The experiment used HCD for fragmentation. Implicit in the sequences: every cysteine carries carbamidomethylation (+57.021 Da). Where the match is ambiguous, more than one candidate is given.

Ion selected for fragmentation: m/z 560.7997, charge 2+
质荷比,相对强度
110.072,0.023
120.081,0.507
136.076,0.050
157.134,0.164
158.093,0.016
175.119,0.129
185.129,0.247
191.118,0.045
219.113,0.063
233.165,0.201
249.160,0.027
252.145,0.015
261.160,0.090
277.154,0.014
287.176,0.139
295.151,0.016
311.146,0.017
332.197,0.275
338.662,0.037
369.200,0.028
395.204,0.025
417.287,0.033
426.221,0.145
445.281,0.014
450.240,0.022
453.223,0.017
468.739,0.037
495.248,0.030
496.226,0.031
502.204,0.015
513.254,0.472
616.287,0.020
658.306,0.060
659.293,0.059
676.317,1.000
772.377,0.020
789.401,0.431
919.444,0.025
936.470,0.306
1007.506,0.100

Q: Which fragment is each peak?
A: 175.119 [y1] | 369.200 [y3] | 426.221 [y4] | 513.254 [y5] | 676.317 [y6] | 338.662 [y6^2] | 789.401 [y7] | 395.204 [y7^2] | 936.470 [y8] | 468.739 [y8^2] | 1007.506 [y9] | 185.129 [b2] | 332.197 [b3] | 445.281 [b4] | 158.093 [y1-NH3] | 295.151 [y2-NH3] | 495.248 [y5-H2O] | 496.226 [y5-NH3] | 658.306 [y6-H2O] | 659.293 [y6-NH3] | 772.377 [y7-NH3] | 919.444 [y8-NH3] | 157.134 [a2] | 417.287 [a4] | 191.118 [internal-AF-CO] | 219.113 [internal-AF] | 233.165 [internal-FL-CO] | 249.160 [internal-LY-CO] | 261.160 [internal-FL] | 277.154 [internal-LY] | 110.072 [immonium H] | 120.081 [immonium F] | 136.076 [immonium Y]

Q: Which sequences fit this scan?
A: LAFLYSGGHR
How sure: almost certain, 99%
Could also be: none found

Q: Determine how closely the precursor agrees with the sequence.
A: Referenced to the computed m/z of 560.7985, the error is +2.1 ppm.

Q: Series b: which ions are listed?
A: b2, b3 and b4.

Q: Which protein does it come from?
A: Chromodomain-helicase-DNA-binding protein 1-like (CHD1L, Q86WJ1), residues 356 to 365.